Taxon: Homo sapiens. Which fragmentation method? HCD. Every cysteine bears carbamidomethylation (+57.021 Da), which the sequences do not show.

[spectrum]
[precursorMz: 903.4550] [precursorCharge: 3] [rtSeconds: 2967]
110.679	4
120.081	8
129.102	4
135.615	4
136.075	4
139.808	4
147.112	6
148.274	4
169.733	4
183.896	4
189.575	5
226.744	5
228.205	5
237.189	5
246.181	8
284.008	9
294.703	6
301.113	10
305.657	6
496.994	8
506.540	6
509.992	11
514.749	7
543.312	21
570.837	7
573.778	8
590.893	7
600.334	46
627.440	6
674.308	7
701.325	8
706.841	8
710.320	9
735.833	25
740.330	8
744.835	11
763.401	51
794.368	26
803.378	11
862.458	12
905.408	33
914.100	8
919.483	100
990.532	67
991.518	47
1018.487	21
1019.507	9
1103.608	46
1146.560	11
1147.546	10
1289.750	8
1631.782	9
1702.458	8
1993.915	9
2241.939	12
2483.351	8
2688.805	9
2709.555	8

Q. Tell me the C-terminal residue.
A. Lysine (K).

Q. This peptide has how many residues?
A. The peptide is 27 residues long.

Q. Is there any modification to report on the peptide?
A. Negative.

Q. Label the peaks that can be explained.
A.
y9	919.483
y10	990.532
y7	763.401
y11	1103.608
y6	600.334
b9	905.408
b16-18^2+	794.368
b10	1018.487
y5	543.312
y8	862.458
b15-18^2+	744.835
b11	1146.560
b16^2+	803.378
internal-QGD	301.113
b14^2+	710.320
y2	246.181
b11^2+	573.778
imm(F)	120.081
b8-18	740.330
b14-18^2+	701.325
y1	147.112
imm(Y)	136.075
y1-18	129.102

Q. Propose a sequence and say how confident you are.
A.
* SRPDGSASFLQGDTSVLAGVYGPAEVK 99%

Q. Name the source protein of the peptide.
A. Exosome complex component RRP46 (EXOSC5, Q9NQT4), residues 39 to 65.

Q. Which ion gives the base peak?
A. The peak at m/z 919.483 comes from y9, that is, the last 9 residues (GVYGPAEVK), charge 1+.